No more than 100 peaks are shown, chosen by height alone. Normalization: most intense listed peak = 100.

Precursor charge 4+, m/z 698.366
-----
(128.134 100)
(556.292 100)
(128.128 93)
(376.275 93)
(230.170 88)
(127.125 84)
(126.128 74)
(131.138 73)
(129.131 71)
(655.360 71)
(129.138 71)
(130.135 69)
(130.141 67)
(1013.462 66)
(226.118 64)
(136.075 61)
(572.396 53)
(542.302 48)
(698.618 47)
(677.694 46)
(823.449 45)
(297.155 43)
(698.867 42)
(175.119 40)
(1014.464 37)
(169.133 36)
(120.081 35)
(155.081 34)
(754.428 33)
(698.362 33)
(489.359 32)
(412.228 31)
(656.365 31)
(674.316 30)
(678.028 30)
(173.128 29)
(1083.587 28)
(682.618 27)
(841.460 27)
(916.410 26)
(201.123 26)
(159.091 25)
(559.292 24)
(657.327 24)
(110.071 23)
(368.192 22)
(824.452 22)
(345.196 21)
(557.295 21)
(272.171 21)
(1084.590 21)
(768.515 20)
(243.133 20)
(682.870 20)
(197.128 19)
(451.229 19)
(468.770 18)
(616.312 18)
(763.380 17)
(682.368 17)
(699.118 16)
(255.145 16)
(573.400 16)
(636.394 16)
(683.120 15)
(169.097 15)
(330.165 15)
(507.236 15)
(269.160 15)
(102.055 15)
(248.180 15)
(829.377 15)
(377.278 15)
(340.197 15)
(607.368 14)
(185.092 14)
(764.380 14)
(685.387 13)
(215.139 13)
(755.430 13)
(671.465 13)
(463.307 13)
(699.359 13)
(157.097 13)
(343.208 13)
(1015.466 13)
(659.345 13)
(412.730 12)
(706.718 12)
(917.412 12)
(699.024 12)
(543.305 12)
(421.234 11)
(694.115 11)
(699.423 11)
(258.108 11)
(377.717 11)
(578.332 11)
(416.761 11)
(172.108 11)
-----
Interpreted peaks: 102.055 -> Imm-E | 126.128 -> tag reporter | 127.125 -> tag reporter | 128.128 -> tag reporter | 128.134 -> tag reporter | 129.131 -> tag reporter | 129.138 -> tag reporter | 130.135 -> tag reporter | 130.141 -> tag reporter | 131.138 -> tag reporter | 172.108 -> y3^2 | 175.119 -> y1 | 226.118 -> int(PGA) | 230.170 -> cleaved tag | 255.145 -> y2-17 | 272.171 -> y2 | 297.155 -> int(QAP) | 330.165 -> int(SIE) | 343.208 -> y3 | 368.192 -> int(AQAP) | 507.236 -> y10^2 | 542.302 -> y5 | 543.305 -> y5 13C | 556.292 -> b4 | 557.295 -> b4 13C | 655.360 -> b5 | 656.365 -> b5 13C | 657.327 -> y6 | 694.115 -> p-17^4 | 698.362 -> p^4 | 698.618 -> p^4 13C | 698.867 -> p^4 13C2 | 699.118 -> p^4 13C3 | 754.428 -> b6 | 755.430 -> b6 13C | 823.449 -> b7-18 | 824.452 -> b7-18 13C | 829.377 -> y8 | 841.460 -> b7 | 916.410 -> y9 | 917.412 -> y9 13C | 1013.462 -> y10 | 1014.464 -> y10 13C | 1015.466 -> y10 13C2 | 1083.587 -> b9 | 1084.590 -> b9 13C
Call: [TMT6plex]-GPGDVVSIEILPGAAATPSGDDAQAPR
ID confidence: confident, 99%
Runners-up: none
Mods: a TMT 6/10/11-plex tag on the N-terminus
Formula: C117[13C]4H197N32[15N]O42
Share of listed intensity explained: 61%
Bond coverage: 13 of 26
From protein: Formin-like protein 1 (Fmnl1, Q9JL26)
Protein's organism: Mus musculus
Measured neutral mass: 2789.435 Da

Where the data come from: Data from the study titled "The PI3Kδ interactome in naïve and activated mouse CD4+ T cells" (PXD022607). Derived from Mus musculus. Streptavidin pull-down of p110δ-AviTag or control from lysates; in-gel trypsin digestion; TMT10plex labelling; high-pH reversed-phase fractionation; nLC-MS/MS on Q Exactive Plus with HCD. Conditions of this sample: material: CD4+ T cell blasts; extract: streptavidin affinity purification; mixed: p110δ-AviTag vs control pull-down, unstimulated vs TCR-stimulated. Proteins were cut into peptides with trypsin. Acquisition details: instrument Q Exactive Plus, fragmentation HCD.